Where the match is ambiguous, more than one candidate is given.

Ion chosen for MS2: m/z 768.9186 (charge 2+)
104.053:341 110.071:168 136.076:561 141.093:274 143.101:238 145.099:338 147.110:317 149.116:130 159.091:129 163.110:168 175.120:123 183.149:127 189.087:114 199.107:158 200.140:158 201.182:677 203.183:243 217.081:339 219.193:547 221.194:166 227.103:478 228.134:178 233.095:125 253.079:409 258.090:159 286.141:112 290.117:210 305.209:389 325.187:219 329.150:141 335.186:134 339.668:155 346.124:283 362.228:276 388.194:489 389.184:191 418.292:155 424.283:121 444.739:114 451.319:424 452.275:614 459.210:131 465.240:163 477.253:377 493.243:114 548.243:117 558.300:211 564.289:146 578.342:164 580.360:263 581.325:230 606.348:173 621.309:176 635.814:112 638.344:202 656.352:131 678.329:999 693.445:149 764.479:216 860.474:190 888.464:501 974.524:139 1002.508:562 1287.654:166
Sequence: SEELWQAIEK(+304.21), 0.90
Calculated monoisotopic mass: 1535.8138 Da
Precursor error: +5.7 ppm
Share of listed intensity explained: 13%
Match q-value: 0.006
Neutral mass: 1535.823 Da
Order not shown by the fragments: S1-E2, W5-Q6
Peaks accounted for: y1 +K(+304.21) 451.319; y2 +E 580.360; y3 +I 693.445; y4 +A 764.479; b2 +SE 217.081; b3 +E 346.124; b4 +L 459.210; a2 189.087; W immonium 159.091

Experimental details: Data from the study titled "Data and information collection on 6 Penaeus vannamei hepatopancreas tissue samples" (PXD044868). The sample material stems from Penaeus vannamei. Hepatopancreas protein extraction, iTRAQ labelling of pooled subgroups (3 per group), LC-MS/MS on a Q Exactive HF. Recorded for this sample: material: hepatopancreas; treatment: white spot syndrome virus infection; time: 12 h post infection. The enzyme used for digestion was trypsin. Spectra were acquired on Q Exactive HF.